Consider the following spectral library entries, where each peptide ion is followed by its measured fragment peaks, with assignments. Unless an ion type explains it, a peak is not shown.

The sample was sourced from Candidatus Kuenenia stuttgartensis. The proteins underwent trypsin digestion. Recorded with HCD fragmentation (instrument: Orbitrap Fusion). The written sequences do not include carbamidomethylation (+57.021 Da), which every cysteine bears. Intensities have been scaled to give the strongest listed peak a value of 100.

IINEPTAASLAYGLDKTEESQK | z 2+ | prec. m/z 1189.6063
[199.182,23] [a2] [227.177,27] [b2] [341.220,50] [b3] [362.205,26] [y3] [470.263,34] [b4]
[849.439,26] [y7] [954.985,71] [y18 2+] [955.486,100] [y18 2+ 13C] [964.464,19] [y8] [1076.529,34] [y20 2+]
[1134.568,47] [y10] [1181.109,21] [parent-NH3 2+] [1297.633,46] [y11] [1368.671,48] [y12] [1568.785,39] [y14]
[1639.827,25] [y15] [1908.955,23] [y18]
Certainty: confident